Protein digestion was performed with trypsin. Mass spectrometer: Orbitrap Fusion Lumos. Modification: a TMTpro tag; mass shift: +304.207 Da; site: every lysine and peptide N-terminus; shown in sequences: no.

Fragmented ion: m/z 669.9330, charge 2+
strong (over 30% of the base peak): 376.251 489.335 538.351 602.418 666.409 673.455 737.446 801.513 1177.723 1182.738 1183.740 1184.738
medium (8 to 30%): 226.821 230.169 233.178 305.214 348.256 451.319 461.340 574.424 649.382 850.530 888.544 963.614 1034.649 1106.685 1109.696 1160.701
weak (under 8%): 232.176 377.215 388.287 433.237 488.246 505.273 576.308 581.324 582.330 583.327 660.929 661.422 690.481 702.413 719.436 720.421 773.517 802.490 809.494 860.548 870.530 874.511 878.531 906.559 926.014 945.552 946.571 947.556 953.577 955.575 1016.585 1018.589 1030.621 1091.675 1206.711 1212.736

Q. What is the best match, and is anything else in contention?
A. ALLAQSK
Reliability: firm
Could also be: nothing close

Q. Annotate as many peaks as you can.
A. 305.214 cleaved tag | 348.256 a1 | 376.251 b1 | 451.319 y1 | 461.340 a2 | 489.335 b2 | 538.351 y2 | 574.424 a3 | 602.418 b3 | 649.382 y3-NH3 | 660.929 precursor-H2O 2+ | 661.422 precursor-NH3 2+ | 666.409 y3 | 673.455 b4 | 719.436 y4-H2O | 720.421 y4-NH3 | 737.446 y4 | 773.517 a5 | 801.513 b5 | 850.530 y5 | 860.548 a6 | 870.530 b6-H2O | 888.544 b6 | 963.614 y6

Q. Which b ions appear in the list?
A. b1, b2, b3, b4, b5 and b6.

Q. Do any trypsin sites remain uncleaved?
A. The peptide contains none.

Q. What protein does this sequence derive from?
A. Valine--tRNA ligase (valS, Q6MQK8), residues 874 to 880.

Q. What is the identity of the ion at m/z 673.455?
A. m/z 673.455 is b4: the first 4 residues (ALLA), charge 1+.